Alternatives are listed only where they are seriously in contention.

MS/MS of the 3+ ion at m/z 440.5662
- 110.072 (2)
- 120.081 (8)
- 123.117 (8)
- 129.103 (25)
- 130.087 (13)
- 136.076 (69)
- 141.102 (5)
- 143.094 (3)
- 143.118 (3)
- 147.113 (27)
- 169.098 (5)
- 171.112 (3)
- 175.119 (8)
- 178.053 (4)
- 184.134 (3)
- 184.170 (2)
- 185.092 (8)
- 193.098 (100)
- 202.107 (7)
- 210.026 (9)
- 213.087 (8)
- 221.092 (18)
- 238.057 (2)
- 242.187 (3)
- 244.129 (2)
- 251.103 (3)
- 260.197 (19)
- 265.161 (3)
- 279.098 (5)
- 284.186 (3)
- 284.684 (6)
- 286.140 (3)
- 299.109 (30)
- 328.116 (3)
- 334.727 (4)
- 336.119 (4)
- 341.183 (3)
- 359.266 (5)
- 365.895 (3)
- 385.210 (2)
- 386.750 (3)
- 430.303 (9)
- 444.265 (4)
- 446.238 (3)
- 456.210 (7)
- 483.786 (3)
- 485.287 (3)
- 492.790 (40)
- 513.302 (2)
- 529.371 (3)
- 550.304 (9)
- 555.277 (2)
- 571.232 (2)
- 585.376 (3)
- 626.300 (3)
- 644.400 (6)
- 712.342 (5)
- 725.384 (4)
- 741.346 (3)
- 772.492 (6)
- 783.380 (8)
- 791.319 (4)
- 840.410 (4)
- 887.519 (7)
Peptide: GYDPDKDVAVLK (99%)
Modifications: none
Formula: C59H94N14O20
Calculated monoisotopic mass: 1318.6769 Da
Mass error: -0.1 ppm
Intensity explained: 73%
Bond coverage: 10 of 11
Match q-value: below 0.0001
Species: Ectocarpus siliculosus
Order not shown by the fragments: G1-Y2
Identified fragments:
193.098 → a2
136.076 → immonium Y
492.790 → y9^2
147.113 → y1
129.103 → y1-H2O
260.197 → y2
221.092 → b2
130.087 → y1-NH3
550.304 → y10^2
430.303 → y4
213.087 → internal DP
185.092 → internal DP-CO
456.210 → internal DPDK
887.519 → y8
644.400 → y6
772.492 → y7
359.266 → y3
279.098 → internal YD
336.119 → b3
791.319 → b7
444.265 → y8^2
529.371 → y5
341.183 → internal PDK
171.112 → internal VA
242.187 → y2-H2O
386.750 → y7^2
143.118 → internal VA-CO
251.103 → internal YD-CO
483.786 → y9-H2O^2
286.140 → internal DVA
328.116 → internal DPD
244.129 → internal DK
385.210 → internal DVAV
555.277 → internal PDKDV

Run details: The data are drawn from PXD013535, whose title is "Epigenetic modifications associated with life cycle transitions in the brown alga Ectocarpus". Origin (species): Ectocarpus siliculosus. Sample details: strain: Ec32; material: histones from isolated nuclei; extract: acid-extracted histones, SDS-PAGE gel band, protease digest. Proteolysis: trypsin. Fragmentation: HCD; instrument: Q Exactive HF-X.